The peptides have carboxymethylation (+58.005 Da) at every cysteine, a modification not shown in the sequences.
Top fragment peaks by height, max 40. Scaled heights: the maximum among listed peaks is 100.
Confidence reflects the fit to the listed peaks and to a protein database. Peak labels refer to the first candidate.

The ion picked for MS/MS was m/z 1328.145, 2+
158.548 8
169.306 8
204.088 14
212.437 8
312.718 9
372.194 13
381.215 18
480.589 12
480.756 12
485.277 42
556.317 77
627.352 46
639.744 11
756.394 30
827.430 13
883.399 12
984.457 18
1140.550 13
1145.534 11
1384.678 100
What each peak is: 381.215: y3 +FSK, 984.457: y9, 1140.550: y11 +GV, 1384.678: y13 +PF, 372.194: b3 +[Gln->pyro-Glu]-QFL, 485.277: b4 +L, 556.317: b5 +A, 627.352: b6 +A, 756.394: b7 +E, 827.430: b8 +A
Peptide candidates:
1) [Gln->pyro-Glu]-QFLLAAEATDDIPFGVTSNSDVFSK, fairly confident
Modifications: cyclisation to pyroglutamate on the N-terminus | Monoisotopic mass: 2654.2752 Da | Backbone bonds with an ion: 10 of 24 | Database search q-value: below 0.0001 | Measured neutral mass: 2654.275 Da | Residues whose order the peaks leave open: Q1-L3, T9-I12, P13-F14, G15-V16, T17-V22, F23-K25

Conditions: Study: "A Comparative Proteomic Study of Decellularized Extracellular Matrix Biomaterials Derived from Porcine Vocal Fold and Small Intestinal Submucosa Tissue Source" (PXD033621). Organism of origin: Sus scrofa. Experimental condition: material: vocal fold; treatment: decellularized. The protein sample was treated with trypsin for digestion. The instrument was Orbitrap Fusion.